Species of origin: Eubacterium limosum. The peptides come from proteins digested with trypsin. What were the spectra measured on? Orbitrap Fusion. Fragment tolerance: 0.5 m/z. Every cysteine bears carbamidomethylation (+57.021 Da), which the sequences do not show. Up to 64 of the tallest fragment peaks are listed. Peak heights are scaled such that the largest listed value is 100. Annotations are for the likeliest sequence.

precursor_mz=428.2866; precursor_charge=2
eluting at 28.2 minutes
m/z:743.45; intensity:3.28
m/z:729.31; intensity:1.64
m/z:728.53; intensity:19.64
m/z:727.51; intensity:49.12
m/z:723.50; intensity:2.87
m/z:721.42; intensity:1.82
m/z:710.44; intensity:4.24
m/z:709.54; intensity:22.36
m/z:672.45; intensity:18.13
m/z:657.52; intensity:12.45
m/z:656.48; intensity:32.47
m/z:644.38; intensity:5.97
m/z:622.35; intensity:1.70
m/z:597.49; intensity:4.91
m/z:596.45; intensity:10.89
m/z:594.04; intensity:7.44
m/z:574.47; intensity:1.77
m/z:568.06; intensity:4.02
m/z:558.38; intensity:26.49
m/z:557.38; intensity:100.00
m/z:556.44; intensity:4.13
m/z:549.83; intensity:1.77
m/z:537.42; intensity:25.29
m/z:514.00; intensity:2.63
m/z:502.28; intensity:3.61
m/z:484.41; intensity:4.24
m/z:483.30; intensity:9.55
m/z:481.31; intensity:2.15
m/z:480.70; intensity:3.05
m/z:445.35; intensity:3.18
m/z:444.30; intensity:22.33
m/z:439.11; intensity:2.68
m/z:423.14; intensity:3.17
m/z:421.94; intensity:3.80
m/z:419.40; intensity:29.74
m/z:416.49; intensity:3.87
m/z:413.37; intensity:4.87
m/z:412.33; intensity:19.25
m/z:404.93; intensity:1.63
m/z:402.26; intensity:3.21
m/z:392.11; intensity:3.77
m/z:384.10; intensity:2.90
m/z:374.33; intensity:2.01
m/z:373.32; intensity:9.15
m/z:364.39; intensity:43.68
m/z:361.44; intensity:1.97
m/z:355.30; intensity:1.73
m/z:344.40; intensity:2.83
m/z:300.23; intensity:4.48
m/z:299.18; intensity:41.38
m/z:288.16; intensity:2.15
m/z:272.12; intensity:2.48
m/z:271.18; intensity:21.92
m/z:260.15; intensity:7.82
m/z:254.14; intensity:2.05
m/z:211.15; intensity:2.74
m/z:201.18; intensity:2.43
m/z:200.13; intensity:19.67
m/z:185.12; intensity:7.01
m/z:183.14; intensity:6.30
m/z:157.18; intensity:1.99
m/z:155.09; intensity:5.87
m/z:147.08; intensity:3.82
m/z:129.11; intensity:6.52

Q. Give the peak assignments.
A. 147.08: y1, 260.15: y2, 373.32: y3, 444.30: y4, 557.38: y5, 656.48: y6, 727.51: y7, 364.39: y7²⁺, 200.13: b3, 299.18: b4, 412.33: b5, 483.30: b6, 596.45: b7, 709.54: b8, 355.30: y3-H2O, 271.18: a4, 419.40: precursor-H2O²⁺, 374.33: y3+i, 413.37: b5+i, 445.35: y4+i, 484.41: b6+i, 558.38: y5+i, 597.49: b7+i, 657.52: y6+i, 728.53: y7+i

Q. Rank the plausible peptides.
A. GAAVIALLK
Estimated confidence: 99%

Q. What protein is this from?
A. 50S ribosomal protein L7 (B2M23_05735, A0AAC9QSU3), residues 71 to 79; the same sequence is also encoded elsewhere (other genes: 1).

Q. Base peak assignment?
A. The signal at m/z 557.38 is annotated y5: the last 5 residues (IALLK), charge 1+.